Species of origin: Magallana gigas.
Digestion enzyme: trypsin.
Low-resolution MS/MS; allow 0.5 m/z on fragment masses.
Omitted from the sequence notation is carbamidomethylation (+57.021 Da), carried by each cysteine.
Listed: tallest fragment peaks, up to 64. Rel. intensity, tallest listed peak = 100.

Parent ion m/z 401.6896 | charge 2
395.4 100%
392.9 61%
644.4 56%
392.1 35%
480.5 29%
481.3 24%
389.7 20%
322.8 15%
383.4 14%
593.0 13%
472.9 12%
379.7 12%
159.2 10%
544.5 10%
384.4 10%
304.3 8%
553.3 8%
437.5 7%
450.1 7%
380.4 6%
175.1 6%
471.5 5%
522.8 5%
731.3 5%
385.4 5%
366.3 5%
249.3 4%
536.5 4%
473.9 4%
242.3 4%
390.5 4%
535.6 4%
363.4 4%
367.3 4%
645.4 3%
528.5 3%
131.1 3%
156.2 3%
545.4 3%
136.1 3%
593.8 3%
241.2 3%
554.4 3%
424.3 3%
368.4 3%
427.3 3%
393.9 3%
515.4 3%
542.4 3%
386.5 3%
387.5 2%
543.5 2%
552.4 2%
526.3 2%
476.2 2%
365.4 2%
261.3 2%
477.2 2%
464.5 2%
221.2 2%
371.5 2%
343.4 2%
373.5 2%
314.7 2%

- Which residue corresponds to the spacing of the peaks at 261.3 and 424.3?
  The two peaks differ by 163.0; this matches tyrosine (Y), residue mass 163.1.

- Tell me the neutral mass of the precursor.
  It is 801.365 Da, since (m/z − 1.00728) × 2 gives that value.

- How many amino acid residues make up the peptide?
  Residues: 8.

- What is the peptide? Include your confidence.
  #1 ASYGYGGK - 98%

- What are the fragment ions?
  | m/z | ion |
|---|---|
| 131.1 | a2 |
| 136.1 | imm. Y |
| 159.2 | b2 |
| 261.3 | y3 |
| 304.3 | b3-H2O |
| 322.8 | y6++ |
| 392.9 | prec-H2O++ |
| 424.3 | y4 |
| 542.4 | b5 |
| 644.4 | y6 |
| 645.4 | y6 isotope |
| 731.3 | y7 |